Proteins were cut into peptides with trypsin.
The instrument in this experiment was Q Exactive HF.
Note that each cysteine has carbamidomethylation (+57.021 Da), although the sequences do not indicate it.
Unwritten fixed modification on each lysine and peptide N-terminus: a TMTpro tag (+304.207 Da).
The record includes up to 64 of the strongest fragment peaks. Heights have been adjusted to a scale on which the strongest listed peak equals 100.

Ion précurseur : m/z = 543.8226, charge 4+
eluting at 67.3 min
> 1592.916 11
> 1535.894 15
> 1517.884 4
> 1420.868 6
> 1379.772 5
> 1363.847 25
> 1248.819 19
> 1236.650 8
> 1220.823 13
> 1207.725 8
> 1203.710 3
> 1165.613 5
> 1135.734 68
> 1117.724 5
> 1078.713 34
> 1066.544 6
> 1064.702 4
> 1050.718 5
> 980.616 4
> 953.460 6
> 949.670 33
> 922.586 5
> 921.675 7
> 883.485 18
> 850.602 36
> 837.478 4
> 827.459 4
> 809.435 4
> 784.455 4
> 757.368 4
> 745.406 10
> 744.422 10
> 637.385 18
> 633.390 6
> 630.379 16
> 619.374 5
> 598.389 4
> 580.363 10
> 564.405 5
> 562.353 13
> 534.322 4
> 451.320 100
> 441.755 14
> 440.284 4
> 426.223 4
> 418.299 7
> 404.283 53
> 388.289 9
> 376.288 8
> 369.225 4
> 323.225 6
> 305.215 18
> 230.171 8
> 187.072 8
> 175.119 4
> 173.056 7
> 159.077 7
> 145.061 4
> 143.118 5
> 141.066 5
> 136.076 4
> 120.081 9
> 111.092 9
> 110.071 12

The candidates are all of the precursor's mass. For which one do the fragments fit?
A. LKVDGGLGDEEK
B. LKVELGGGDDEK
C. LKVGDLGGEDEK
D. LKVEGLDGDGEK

D, that is, LKVEGLDGDGEK. Matched fragment ions of the b and y series: 7 for A, 8 for B, 6 for C and 14 for D.

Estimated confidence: 0.99
Fragment ions: y1 (451.320), y2 (580.363), y3 (637.385), y5 (809.435), b1 (418.299), b2 (850.602), b3 (949.670), b4 (1078.713), b5 (1135.734), b6 (1248.819), b7 (1363.847), b8 (1420.868), b9 (1535.894), b10 (1592.916), y2-H2O (562.353), y3-H2O (619.374), b5-H2O (1117.724), b9-H2O (1517.884), a3 (921.675), a4 (1050.718), a6 (1220.823), int DG-CO (145.061), int EG-CO (159.077), int DG (173.056), int EG (187.072), whole tag (305.215)